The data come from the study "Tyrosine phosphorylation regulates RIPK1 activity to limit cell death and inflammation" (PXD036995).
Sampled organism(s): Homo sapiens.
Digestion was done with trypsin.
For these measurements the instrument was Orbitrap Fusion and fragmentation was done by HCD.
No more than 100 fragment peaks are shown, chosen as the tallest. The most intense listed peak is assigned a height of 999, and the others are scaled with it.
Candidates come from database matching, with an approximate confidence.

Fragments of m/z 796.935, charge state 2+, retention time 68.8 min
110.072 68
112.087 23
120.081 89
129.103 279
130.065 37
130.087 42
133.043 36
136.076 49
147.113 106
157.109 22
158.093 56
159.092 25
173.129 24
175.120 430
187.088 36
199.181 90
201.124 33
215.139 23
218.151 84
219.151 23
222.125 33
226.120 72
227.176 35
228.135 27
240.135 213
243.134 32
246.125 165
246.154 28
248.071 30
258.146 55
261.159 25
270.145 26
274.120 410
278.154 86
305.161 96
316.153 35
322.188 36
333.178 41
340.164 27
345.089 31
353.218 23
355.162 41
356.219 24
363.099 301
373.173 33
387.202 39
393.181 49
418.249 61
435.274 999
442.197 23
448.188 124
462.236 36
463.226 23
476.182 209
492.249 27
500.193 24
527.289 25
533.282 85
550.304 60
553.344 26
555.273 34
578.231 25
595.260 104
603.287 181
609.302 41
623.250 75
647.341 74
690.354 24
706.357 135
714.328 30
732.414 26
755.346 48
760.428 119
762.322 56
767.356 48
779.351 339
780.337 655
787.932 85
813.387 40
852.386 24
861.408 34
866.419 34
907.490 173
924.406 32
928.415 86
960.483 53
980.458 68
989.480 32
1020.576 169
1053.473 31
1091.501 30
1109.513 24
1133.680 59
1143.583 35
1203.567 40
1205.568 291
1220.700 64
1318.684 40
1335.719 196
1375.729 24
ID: EKN(+0.98)SILFLNSLDAK (prob. 99%)
Formula: C71H117N17O24
Theoretical neutral mass: 1591.8457 Da
Share of listed intensity explained: 24%
Backbone bonds with an ion: 10 of 13
From protein: DnaJ homolog subfamily C member 10 (DNAJC10, Q8IXB1)
Taxon: Homo sapiens
Ion assignments:
* 120.081 = F immonium
* 129.103 = y1-H2O
* 130.087 = y1-NH3
* 147.113 = y1
* 201.124 = y2-NH3
* 218.151 = y2
* 240.135 = b2-H2O
* 258.146 = b2
* 316.153 = y3-NH3
* 333.178 = y3
* 355.162 = b3-H2O
* 373.173 = b3
* 442.197 = b4-H2O
* 462.236 = internal FLNS
* 555.273 = b5-H2O
* 647.341 = y6
* 732.414 = y13^2
* 760.428 = y7
* 787.932 = precursor-H2O^2
* 907.490 = y8
* 1020.576 = y9
* 1220.700 = y11
* 1318.684 = y12-NH3
* 1335.719 = y12
* 1375.729 = b12